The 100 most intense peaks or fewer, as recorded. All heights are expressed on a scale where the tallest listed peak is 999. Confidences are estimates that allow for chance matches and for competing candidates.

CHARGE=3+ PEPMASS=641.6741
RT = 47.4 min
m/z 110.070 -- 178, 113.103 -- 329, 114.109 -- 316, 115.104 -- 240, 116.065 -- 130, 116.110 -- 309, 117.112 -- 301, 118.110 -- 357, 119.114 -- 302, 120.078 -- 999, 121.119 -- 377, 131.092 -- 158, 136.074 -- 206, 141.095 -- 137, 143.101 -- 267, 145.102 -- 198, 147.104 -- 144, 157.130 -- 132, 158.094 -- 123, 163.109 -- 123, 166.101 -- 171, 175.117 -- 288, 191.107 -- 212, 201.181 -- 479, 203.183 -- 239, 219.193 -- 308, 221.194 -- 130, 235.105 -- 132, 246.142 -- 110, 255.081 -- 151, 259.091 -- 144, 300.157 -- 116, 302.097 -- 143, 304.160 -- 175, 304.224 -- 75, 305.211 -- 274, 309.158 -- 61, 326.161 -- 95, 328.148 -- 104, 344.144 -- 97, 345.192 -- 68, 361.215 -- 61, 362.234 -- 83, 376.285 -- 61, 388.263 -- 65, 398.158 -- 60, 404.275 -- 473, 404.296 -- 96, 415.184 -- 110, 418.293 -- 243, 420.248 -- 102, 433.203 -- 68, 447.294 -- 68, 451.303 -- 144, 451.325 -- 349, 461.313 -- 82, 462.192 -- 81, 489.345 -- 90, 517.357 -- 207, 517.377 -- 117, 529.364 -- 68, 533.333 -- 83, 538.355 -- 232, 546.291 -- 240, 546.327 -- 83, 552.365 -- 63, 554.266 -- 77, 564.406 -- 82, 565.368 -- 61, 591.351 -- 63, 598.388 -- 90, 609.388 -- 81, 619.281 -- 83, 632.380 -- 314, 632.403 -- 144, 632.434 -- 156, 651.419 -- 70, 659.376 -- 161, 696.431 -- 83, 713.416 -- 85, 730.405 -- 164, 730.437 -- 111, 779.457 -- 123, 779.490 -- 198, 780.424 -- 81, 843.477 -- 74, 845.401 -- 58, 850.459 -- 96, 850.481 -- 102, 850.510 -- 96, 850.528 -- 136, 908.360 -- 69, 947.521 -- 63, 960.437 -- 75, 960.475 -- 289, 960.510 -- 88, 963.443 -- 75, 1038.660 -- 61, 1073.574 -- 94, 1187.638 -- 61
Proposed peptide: [iTRAQ8plex]-VLN[Deamidated]FAIDDAILEER (prob. 99%)
PTMs: an iTRAQ 8-plex tag on the N-terminus and deamidation on N3; Precursor mass error: -15.5 ppm; Matched intensity: 37%; Cleavages seen: 12 of 13; Precursor neutral mass: 1922.000 Da; Residues whose order the peaks leave open: none
Explained peaks: 113.103 reporter ion; 114.109 reporter ion; 115.104 reporter ion; 116.110 reporter ion; 117.112 reporter ion; 118.110 reporter ion; 119.114 reporter ion; 121.119 reporter ion; 158.094 y1-NH3; 175.117 y1; 300.157 int(AID); 302.097 int(DDA); 304.160 y2; 305.211 whole tag; 344.144 int(IDD); 376.285 a1; 404.275 b1; 415.184 int(AIDD); 433.203 y3; 517.357 b2; 546.291 y4; 632.403 b3; 659.376 y5; 730.405 y6; 779.457 b4; 850.510 b5; 960.475 y8

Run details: Taxon: Arachis hypogaea. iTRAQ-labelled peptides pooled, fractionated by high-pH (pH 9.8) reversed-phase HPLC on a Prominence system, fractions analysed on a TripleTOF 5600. Proteins were proteolysed with trypsin. The instrument was TripleTOF 5600.